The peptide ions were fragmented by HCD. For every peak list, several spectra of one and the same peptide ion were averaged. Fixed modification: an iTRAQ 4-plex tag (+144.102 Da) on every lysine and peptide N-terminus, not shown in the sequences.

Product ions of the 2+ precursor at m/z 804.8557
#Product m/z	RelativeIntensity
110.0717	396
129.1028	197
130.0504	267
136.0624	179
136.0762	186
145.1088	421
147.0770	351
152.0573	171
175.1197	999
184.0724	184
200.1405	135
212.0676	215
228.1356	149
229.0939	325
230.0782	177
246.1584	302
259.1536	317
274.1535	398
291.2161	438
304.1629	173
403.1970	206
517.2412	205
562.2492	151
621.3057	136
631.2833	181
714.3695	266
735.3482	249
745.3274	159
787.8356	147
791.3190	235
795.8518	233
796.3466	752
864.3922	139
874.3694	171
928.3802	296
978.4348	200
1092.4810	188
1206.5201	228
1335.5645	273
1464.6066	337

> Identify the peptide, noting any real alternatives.
EENNNENSLMDR - very strong, 99%

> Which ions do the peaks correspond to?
[(145.1088, "tag ion"), (175.1197, "y1"), (229.0939, "internal NN"), (246.1584, "a1"), (274.1535, "b1"), (403.1970, "b2"), (517.2412, "b3"), (621.3057, "y5"), (631.2833, "b4"), (735.3482, "y6"), (745.3274, "b5"), (795.8518, "p-H2O(2+)"), (796.3466, "p-NH3(2+)"), (864.3922, "y7"), (874.3694, "b6"), (978.4348, "y8"), (1092.4810, "y9"), (1206.5201, "y10"), (1335.5645, "y11")]